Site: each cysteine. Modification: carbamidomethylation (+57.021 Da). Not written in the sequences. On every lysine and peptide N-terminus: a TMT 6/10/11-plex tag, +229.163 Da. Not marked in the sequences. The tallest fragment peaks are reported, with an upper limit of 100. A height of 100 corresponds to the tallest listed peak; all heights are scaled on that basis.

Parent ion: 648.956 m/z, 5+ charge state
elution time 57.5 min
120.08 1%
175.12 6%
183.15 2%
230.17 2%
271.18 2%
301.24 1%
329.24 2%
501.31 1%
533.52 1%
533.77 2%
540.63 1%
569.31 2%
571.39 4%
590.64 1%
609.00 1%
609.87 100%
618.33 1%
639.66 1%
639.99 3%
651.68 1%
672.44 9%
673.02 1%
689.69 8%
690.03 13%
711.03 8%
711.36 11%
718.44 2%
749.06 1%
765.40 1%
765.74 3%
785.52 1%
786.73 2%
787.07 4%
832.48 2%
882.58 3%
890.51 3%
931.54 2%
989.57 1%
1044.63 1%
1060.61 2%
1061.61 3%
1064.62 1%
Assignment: GM[Oxidation]RPN[Deamidated]KEEHESFVDINPLTGIILR [uncertain, 40%]; GM[Oxidation]RPNKEEHESFVDIN[Deamidated]PLTGIILR [outside chance, 20%]; none of these [uncertain, 40%]
The doubt is over which residue is modified.
Precursor neutral mass: 3239.744 Da
Marked peaks (first sequence):
y1: 175.12
y5: 571.39
y6: 672.44
y7: 785.52
y8: 882.58
y17+++: 651.68
b12+++: 639.99
b13+++: 673.02
b14+++: 711.36
b15+++: 749.06
b16+++: 787.07
y2-NH3: 271.18
Imm-F: 120.08
cleaved tag: 230.17

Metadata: The sample is from Rattus norvegicus. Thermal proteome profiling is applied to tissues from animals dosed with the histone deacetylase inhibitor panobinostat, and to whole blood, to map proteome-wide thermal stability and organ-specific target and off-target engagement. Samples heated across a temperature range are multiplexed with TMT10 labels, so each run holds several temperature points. Proteolysis was carried out with trypsin. Setup: Q Exactive, HCD.